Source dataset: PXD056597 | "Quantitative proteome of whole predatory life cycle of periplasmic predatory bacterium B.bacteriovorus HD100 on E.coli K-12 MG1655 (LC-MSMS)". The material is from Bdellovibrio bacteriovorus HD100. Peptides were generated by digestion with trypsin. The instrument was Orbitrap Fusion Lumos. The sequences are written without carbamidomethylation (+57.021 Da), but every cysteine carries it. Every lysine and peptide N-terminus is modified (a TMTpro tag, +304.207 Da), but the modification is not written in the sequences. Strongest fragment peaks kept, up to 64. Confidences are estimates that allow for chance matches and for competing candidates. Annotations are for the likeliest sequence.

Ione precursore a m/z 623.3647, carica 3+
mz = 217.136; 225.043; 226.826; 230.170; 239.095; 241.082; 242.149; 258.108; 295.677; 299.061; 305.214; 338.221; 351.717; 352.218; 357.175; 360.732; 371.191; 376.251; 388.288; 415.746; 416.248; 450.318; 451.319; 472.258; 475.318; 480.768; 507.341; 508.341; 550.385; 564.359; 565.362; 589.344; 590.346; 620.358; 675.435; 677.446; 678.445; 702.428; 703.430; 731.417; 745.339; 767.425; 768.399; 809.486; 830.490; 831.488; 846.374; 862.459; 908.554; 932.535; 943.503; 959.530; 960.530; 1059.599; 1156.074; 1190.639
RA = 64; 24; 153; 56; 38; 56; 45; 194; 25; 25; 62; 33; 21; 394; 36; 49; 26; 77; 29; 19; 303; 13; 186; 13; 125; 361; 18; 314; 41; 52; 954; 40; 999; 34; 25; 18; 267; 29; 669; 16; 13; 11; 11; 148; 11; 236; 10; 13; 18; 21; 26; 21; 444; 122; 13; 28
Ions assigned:
y1 +K: 451.32
y2 +G: 508.34
y3 +G: 565.36
y4 +I: 678.45
y5 +M: 809.49
y6 +V: 908.55
b1 +A: 376.25
b2 +V: 475.32
b3 +D: 590.35
b4 +I: 703.43
b5 +Q: 831.49
b6 +E: 960.53
b7 +V: 1059.60
b8 +M: 1190.64
b6-17: 943.50
a4: 675.44
a6: 932.54
internal-IQ: 242.15
internal-QE: 258.11
internal-DIQ: 357.18
internal-IQE: 371.19
intact tag: 305.21
Best match: AVDIQEVMIGGK
Match probability: 0.99
Mods: only the fixed ones
Mass error: -0.6 ppm
Backbone bonds with an ion: 11 of 11
Protein: Adenine deaminase (ade, Q6MJY0)
Organism: Bdellovibrio bacteriovorus